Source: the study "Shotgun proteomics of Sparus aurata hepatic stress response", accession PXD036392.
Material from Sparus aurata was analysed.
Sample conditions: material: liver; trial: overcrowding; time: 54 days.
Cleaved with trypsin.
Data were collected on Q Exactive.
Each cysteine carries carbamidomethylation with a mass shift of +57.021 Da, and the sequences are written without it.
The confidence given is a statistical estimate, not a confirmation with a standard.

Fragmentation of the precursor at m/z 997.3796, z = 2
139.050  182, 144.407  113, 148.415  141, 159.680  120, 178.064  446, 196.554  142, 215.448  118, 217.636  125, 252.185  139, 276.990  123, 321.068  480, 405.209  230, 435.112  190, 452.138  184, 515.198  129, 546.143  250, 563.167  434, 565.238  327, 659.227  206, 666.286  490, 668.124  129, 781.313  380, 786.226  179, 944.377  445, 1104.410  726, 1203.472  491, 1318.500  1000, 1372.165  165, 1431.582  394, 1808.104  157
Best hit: CCNQLDVCYDTCGSNK 99%
Modifications: only the fixed ones
Formula: C76H120N24O31S4
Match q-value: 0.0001
Source protein: Group XIIB secretory phospholipase A2-like protein (PLA2G12B, A0A671TP37)
Residues: 130-145
Taxon: Sparus aurata
Residues the ladder does not order: G13-K16
Peak labels:
321.068	b2
405.209	y4
435.112	b3
546.143	b4-NH3
563.167	b4
565.238	y5
659.227	b5-NH3
666.286	y6
781.313	y7
944.377	y8
1104.410	y9
1203.472	y10
1318.500	y11
1431.582	y12